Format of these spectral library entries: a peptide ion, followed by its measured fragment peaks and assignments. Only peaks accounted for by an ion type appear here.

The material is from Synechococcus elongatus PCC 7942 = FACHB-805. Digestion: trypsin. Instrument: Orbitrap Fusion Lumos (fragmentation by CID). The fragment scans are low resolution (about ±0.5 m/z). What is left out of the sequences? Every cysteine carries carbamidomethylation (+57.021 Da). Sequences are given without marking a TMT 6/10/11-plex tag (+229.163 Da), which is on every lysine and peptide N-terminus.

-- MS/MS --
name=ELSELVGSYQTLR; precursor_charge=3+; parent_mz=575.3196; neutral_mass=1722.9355
peak_mz	int	assignment
288.1	25	y2
389.2	24	y3
412.8	13	y7 2+
450.7	72	b6 2+
462.3	37	y8 2+
479.4	39	b7 2+
499.3	10	y4-H2O
517.4	36	y4
522.9	27	b8 2+
595.5	33	b9-H2O 2+
680.4	22	y5
688.4	42	b4
689.4	10	b4 13C
718.8	19	b11 2+
767.4	27	y6
768.5	13	y6 13C
801.5	100	b5
802.5	25	b5 13C
824.4	95	y7
825.4	32	y7 13C
900.5	23	b6
Probability correct: 0.99